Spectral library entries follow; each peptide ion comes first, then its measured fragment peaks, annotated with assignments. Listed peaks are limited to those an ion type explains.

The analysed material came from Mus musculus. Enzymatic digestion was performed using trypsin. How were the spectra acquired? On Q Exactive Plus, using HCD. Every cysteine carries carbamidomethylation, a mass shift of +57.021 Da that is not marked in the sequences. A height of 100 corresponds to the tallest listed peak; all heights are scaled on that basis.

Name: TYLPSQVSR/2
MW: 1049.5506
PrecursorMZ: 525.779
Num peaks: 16
74.0605 4 a(1)
84.0448 16 immonium Q-17
86.0969 100 immonium L/I
101.0712 23 immonium Q
136.0755 20 immonium Y
175.1188 16 y(1)
237.1229 84 a(2)
247.1072 19 b(2)-18
262.1508 5 y(2)
265.1178 51 b(2)
337.1853 13 y(6)^2
361.2204 4 y(3)
576.3089 11 y(5)
655.3518 5 y(6)-18
673.3612 93 y(6)
786.4449 20 y(7)
Confidence: 0.90

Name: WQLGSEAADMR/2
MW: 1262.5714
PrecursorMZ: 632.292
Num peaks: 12
101.0714 19 immonium Q
102.0552 17 immonium E
159.0915 100 immonium W
175.1189 51 y(1)
298.1178 53 b(2)-17
306.1590 95 y(2)
315.1449 48 b(2)
563.2590 17 y(5)
836.3528 68 y(8)
949.4383 96 y(9)
1060.4701 28 y(10)-17
1077.4998 13 y(10)
Confidence: 0.99

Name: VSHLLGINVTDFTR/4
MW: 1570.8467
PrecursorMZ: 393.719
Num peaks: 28
110.0715 29 immonium H
112.0868 12 immonium R-17
120.0810 52 immonium F
143.1175 20 int LG-28
158.0922 15 y(1)-17
171.1126 11 int LG
175.1189 58 y(1)
201.1233 10 int VT
225.0973 18 int SH
228.1337 5 int IN
251.1499 9 int HL
258.1560 100 y(2)-18
306.1548 5 b(3)-18
324.1664 20 b(3)
338.1812 21 int SHL
405.2246 52 y(3)-18
409.2544 4 a(4)
423.2336 63 y(3)
437.2498 26 b(4)
451.2656 5 int SHLL
520.2501 34 y(4)-18
538.2610 72 y(4)
550.3350 18 b(5)
607.3550 61 b(6)
621.2952 10 y(5)-18
639.3089 27 y(5)
720.4409 31 b(7)
834.4843 31 b(8)
Confidence: 0.99

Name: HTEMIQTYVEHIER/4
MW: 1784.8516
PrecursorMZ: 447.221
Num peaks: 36
136.0755 56 immonium Y
158.0928 5 y(1)-17
175.1187 42 y(1)
201.1230 14 int VE-28
221.1023 9 b(2)-18
223.1553 6 int HI-28
229.1174 7 int VE
237.1228 48 int TY-28
239.1135 36 b(2)
249.0976 6 int EH-18
251.1497 5 int HI
265.1176 15 int TY
267.1080 8 int EH
277.6556 17 y(4)^2
304.1609 18 y(2)
333.1716 8 y(5)-18^2
350.1449 10 b(3)-18
366.1765 6 int VEH
368.1560 66 b(3)
391.7099 11 y(6)^2
417.2461 27 y(3)
471.2017 20 a(4)
473.2432 8 y(7)^2
481.1850 21 b(4)-18
499.1964 100 b(4)
523.7667 7 y(8)^2
554.3039 59 y(4)
578.7888 7 y(9)-18^2
579.2854 16 y(9)-17^2
584.2839 9 a(5)
594.2700 6 b(5)-18
612.2806 22 b(5)
665.3386 13 y(5)-18
683.3453 78 y(5)
782.4129 52 y(6)
945.4755 22 y(7)
Confidence: 0.99

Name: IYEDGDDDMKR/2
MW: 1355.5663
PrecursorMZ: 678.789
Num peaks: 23
102.0549 3 immonium E
136.0755 100 immonium Y
173.0556 4 int DG
175.1187 29 y(1)
245.0764 7 int ED
249.1593 72 a(2)
265.1175 11 int YE-28
277.1545 19 b(2)
288.0819 12 int DGD
293.1121 9 int YE
303.2114 3 y(2)
408.1418 3 int YED
434.2529 14 y(3)
531.7124 4 y(9)-18^2
549.2826 8 y(4)
622.2490 3 y(10)^2
664.3077 14 y(5)
779.3275 4 y(6)
836.3547 34 y(7)
951.3835 39 y(8)
1062.4087 10 y(9)-18
1080.4240 45 y(9)
1243.4988 15 y(10)
Confidence: 0.99